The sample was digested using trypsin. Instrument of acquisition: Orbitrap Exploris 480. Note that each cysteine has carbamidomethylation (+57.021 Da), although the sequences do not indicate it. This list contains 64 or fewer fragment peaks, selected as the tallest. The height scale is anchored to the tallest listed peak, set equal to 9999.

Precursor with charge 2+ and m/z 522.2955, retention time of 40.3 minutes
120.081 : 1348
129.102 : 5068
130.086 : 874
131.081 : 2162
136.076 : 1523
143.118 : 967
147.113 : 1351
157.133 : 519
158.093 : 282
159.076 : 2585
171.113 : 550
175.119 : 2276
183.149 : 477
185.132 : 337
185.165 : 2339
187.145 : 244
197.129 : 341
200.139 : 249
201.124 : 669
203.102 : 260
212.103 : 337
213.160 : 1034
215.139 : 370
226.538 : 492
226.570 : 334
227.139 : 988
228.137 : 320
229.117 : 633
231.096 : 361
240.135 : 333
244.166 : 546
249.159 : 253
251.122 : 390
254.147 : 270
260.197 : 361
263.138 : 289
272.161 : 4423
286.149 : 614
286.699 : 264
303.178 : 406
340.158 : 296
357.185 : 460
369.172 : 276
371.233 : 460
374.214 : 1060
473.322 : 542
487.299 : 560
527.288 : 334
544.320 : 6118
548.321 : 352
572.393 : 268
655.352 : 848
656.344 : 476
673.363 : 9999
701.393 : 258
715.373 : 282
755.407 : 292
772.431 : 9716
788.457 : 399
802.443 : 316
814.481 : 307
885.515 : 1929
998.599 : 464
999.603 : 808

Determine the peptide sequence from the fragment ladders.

From precursor m/z 522.2955 and charge 2+, the neutral mass comes to 1042.576 Da.

y fragments, read from the C-terminus, starting with one water and one proton (19.018):
y1 175.119: +156.101 = R
y2 303.178: +128.059 = Q
y3 374.214: +71.036 = A
y4 487.299: +113.085 = L/I
y5 544.320: +57.021 = G
y6 673.363: +129.043 = E
y7 772.431: +99.068 = V
y8 885.515: +113.084 = L/I
MH+ - last y ion: 158.07 = a gap consistent with A + S, or G + T

b series, reading in from the N-terminus, initial value a proton (1.007):
b2 159.076: +158.069 = a gap consistent with A + S, or G + T
b3 272.161: +113.085 = L/I
b4 371.233: +99.072 = V

What the steps support is <gap 158.069>LVEGLAQR; they leave the rest open. L stands for leucine or isoleucine, which have the same mass.

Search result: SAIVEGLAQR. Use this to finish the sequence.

- SA: calculated 158.069, observed 158.069
The peptide's calculated mass is 1042.577 Da.

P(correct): 99%
Explained peaks: 131.081 = a2 | 143.118 = internal GL-CO | 158.093 = y1-NH3 | 159.076 = b2 | 171.113 = internal GL | 175.119 = y1 | 185.165 = internal IV-CO | 201.124 = internal VE-CO | 213.160 = internal IV | 229.117 = internal VE | 244.166 = a3 | 254.147 = b3-H2O | 272.161 = b3 | 286.149 = y2-NH3 | 303.178 = y2 | 357.185 = y3-NH3 | 371.233 = b4 | 374.214 = y3 | 487.299 = y4 | 527.288 = y5-NH3 | 544.320 = y5 | 655.352 = y6-H2O | 673.363 = y6 | 755.407 = y7-NH3 | 772.431 = y7 | 885.515 = y8